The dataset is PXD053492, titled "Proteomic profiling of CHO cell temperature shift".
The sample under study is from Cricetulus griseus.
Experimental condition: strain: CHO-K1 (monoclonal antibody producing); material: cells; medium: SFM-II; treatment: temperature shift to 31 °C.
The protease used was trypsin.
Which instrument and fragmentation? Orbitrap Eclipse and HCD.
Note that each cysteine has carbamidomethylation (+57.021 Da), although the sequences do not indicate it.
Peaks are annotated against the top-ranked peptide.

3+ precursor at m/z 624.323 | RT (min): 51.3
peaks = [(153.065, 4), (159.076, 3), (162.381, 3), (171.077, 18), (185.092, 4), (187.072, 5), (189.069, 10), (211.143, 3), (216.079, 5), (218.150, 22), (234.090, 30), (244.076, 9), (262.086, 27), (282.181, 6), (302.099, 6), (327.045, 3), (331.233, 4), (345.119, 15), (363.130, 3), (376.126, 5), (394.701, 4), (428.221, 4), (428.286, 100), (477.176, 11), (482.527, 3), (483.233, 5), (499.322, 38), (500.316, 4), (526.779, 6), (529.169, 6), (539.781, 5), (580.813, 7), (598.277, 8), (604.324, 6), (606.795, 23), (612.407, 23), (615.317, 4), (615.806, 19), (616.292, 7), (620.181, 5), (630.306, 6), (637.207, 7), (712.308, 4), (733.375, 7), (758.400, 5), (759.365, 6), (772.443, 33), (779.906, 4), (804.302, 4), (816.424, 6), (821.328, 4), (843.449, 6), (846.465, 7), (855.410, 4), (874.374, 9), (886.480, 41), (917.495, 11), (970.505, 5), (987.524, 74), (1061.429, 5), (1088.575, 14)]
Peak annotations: [(733.38, "y7+"), (843.45, "y16++"), (846.47, "y8+"), (855.41, "b8+"), (917.50, "y9+")]
Peptide call: ANQSRPNSVALETLGGEK
Confidence in the match: 0.90
Chemical formula: C77H131N25O29 | Cleavages seen: 5 of 17 | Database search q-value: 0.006 | Neutral mass: 1869.947 Da | Residues the ladder does not order: A1-N2, Q3-S8, E12-K18